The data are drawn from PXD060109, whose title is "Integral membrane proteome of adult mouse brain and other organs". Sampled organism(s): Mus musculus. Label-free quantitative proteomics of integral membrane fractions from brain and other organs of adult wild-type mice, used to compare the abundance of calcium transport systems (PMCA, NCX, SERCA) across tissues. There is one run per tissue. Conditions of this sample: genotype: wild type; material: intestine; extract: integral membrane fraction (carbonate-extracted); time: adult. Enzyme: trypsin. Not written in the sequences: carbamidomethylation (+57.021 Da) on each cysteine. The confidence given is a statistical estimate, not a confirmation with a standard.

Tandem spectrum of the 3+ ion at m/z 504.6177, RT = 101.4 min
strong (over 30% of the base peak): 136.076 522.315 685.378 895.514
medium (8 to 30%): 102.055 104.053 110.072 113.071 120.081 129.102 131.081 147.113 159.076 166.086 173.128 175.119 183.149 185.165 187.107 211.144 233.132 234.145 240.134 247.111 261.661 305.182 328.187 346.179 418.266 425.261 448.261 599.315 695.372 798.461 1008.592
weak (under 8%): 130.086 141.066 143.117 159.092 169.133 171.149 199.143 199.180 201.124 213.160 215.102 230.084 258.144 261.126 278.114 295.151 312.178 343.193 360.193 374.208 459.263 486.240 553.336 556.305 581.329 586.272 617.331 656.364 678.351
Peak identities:
Imm-M 104.053
Imm-H 110.072
a2 131.081
Imm-Y 136.076
b2-H2O 141.066
b2 159.076
internal-VV-CO 171.149
internal-TV-CO 173.128
y1 175.119
internal-IP-CO 183.149
internal-VV 199.143
internal-TV 201.124
internal-IP 211.144
internal-M(ox)I-CO 233.132
b3-H2O 240.134
internal-VM(ox) 247.111
b3 258.144
internal-M(ox)I 261.126
y4^2+ 261.661
y2-NH3 295.151
y2 312.178
y5^2+ 343.193
internal-VVM(ox) 346.179
internal-VM(ox)I 360.193
internal-PIY 374.208
y3 425.261
y7^2+ 448.261
internal-VVM(ox)I 459.263
b5-H2O 486.240
y4 522.315
b6-CH4SO 553.336
b6 617.331
y5 685.378
y6 798.461
y7 895.514
y8 1008.592
Proposed peptide: GTVVM(ox)IPIYPLHR 99%
Mods: oxidation on M5; Chemical formula: C70H114N18O17S; Monoisotopic mass: 1510.8330 Da; Share of listed intensity explained: 72%; Bond coverage: 10 of 12; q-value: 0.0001